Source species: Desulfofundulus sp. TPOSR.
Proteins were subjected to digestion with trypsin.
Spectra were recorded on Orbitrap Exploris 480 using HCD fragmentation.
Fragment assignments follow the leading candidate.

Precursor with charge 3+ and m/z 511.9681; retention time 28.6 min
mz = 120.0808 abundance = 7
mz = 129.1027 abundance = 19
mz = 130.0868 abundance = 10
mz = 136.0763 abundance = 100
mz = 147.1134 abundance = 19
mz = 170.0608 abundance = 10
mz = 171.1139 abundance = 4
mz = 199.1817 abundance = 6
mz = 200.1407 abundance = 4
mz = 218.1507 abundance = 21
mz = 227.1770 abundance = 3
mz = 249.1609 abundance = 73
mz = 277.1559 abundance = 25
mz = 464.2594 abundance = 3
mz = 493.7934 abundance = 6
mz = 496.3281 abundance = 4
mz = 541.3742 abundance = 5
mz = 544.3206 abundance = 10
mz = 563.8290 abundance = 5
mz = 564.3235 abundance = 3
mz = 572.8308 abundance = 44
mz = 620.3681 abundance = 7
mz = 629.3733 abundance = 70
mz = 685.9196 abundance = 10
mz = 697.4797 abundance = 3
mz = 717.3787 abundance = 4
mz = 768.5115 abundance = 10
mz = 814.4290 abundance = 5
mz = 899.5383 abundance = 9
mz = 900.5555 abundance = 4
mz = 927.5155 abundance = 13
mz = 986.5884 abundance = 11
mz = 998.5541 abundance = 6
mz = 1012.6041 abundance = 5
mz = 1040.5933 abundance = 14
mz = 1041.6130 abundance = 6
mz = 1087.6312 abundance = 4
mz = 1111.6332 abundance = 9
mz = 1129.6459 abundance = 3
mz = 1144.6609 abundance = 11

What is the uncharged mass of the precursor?
Computed: 1532.882 Da. Method: (m/z − 1.00728) × 3.

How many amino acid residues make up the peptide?
Residue count: 14.

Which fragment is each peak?
m/z 129.10: y1-H2O
m/z 130.09: y1-NH3
m/z 136.08: immonium Y
m/z 147.11: y1
m/z 171.11: int LG
m/z 199.18: int LL-CO
m/z 200.14: y2-H2O
m/z 218.15: y2
m/z 227.18: int LL
m/z 249.16: a2
m/z 277.16: b2
m/z 493.79: y9 2+
m/z 541.37: y5
m/z 544.32: y10 2+
m/z 563.83: y11-H2O 2+
m/z 564.32: y11-NH3 2+
m/z 572.83: y11 2+
m/z 620.37: y12-H2O 2+
m/z 629.37: y12 2+
m/z 685.92: y13 2+
m/z 697.48: y6
m/z 768.51: y7
m/z 986.59: y9
m/z 1087.63: y10
m/z 1144.66: y11

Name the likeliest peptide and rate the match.
YLLGTSMARPLIAK
Conf.: 0.99

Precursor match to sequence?
Error +4.9 ppm vs. calculated m/z 511.9656.